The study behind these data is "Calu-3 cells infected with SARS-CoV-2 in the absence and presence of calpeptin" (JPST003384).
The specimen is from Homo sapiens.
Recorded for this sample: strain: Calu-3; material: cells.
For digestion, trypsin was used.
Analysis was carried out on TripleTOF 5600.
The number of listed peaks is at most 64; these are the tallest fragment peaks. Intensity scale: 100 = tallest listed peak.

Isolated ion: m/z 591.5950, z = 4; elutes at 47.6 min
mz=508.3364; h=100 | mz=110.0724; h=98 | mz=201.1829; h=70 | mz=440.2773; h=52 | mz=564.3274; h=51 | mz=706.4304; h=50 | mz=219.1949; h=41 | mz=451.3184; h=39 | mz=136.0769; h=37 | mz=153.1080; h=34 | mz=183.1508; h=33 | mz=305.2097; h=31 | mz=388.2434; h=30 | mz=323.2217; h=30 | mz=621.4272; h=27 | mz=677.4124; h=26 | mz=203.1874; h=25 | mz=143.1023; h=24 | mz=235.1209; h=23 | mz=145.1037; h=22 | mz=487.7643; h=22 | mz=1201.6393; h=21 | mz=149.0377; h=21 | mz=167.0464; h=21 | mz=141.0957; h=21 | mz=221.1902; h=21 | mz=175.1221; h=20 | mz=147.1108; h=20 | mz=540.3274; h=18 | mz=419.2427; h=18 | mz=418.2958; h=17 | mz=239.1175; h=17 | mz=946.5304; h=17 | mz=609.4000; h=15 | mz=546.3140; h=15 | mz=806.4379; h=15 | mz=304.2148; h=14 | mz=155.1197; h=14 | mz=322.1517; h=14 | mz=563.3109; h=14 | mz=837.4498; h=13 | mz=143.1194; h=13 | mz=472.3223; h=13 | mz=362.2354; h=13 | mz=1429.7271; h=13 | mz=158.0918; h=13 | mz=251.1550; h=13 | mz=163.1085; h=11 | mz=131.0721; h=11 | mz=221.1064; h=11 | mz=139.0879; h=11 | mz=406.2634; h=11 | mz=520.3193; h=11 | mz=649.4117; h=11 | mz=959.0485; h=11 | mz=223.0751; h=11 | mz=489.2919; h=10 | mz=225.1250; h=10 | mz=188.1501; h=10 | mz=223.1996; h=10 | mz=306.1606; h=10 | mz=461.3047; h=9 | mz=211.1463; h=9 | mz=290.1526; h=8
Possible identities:
1. [iTRAQ8plex]-RDFNHINVELSLLGK[iTRAQ8plex]	very strong
Bonds covered: 8 of 14
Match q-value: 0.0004
Source protein: Large ribosomal subunit protein uL6 (RPL9, P32969)
Precursor neutral mass: 2362.351 Da
Labelled peaks:
y2 508.3364
immonium H 110.0724
y1 451.3184
intact tag 305.2097
y3 621.4272
b5(2+) 487.7643
b7 1201.6393
b11-18(2+) 806.4379
b4 837.4498
b9 1429.7271
b1 461.3047